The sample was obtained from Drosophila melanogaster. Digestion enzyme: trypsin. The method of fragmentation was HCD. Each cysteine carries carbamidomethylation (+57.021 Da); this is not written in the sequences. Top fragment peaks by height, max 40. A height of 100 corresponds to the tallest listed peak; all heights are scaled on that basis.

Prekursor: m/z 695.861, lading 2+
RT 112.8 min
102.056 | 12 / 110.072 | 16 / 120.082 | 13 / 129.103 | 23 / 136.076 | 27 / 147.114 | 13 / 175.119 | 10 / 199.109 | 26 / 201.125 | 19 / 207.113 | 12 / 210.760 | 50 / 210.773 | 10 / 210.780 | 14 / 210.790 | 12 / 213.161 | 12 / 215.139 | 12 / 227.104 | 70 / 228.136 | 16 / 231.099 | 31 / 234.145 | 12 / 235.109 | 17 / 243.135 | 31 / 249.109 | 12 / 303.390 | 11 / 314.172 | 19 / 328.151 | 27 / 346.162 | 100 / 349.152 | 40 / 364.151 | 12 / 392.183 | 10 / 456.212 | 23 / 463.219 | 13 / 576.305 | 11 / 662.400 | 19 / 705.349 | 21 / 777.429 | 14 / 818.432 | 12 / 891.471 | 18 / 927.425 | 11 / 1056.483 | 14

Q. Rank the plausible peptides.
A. LEAYEVLVQPET
Assignment confidence: secure
Competing matches: nothing close

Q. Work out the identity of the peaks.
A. 346.16 y3, 231.10 y2-H2O, 243.14 b2, 136.08 Imm-Y, 328.15 y3-H2O, 456.21 y4-H2O, 705.35 b6, 314.17 b3, 463.22 internal-AYEV, 364.15 internal-EAY, 249.11 y2, 215.14 a2, 102.06 y1-H2O, 818.43 b7, 392.18 internal-YEV

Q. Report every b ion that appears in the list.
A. b2, b3, b6 and b7.